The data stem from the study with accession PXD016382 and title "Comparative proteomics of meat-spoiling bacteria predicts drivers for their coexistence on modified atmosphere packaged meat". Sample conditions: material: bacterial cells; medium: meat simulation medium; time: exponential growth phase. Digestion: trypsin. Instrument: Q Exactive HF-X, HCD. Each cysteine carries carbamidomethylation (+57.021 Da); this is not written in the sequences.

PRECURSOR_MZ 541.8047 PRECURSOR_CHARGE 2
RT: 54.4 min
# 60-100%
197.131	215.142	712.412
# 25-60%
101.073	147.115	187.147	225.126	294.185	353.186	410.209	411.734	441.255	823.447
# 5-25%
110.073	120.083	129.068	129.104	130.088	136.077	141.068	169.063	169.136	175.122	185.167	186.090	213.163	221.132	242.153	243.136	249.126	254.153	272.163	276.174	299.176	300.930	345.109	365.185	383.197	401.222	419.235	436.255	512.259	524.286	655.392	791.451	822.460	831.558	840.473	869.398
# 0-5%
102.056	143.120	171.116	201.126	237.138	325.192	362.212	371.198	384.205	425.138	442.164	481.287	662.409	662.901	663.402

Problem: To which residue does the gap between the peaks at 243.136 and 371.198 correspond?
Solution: For a gap of 128.062, the match is glutamine (Q), with residue mass 128.059.

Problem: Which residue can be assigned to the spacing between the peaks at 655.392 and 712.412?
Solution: Observed difference: 57.020. Matching residue: glycine (G). Residue mass: 57.021.

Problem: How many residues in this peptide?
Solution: 9 residues.

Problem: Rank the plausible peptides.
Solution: {"ELQGITFFK": 0.99}

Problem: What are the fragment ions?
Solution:
* 215.142 = a2
* 712.412 = y6
* 294.185 = y2
* 101.073 = Q immonium
* 353.186 = b3-H2O
* 823.447 = y7-NH3
* 147.115 = y1
* 441.255 = y3
* 410.209 = b4-H2O
* 411.734 = y7-H2O++
* 225.126 = b2-H2O
* 840.473 = y7
* 120.083 = F immonium
* 186.090 = internal-QG
* 129.104 = y1-H2O
* 254.153 = internal-GIT-H2O
* 249.126 = internal-TF
* 130.088 = y1-NH3
* 242.153 = internal-LQ
* 243.136 = b2
* 221.132 = internal-TF-CO
* 655.392 = y5
* 272.163 = internal-GIT
* 276.174 = y2-H2O
* 822.460 = y7-H2O
* 299.176 = internal-LQG
* 419.235 = internal-GITF
* 102.056 = a1
* 143.120 = internal-GI-CO
* 171.116 = internal-GI
* 371.198 = b3
* 362.212 = internal-ITF

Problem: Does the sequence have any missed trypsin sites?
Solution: Zero.

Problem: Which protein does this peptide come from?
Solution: Lipoprotein (RAK27_10990, A0AAW9JR54, Carnobacterium maltaromaticum), residues 272 to 280.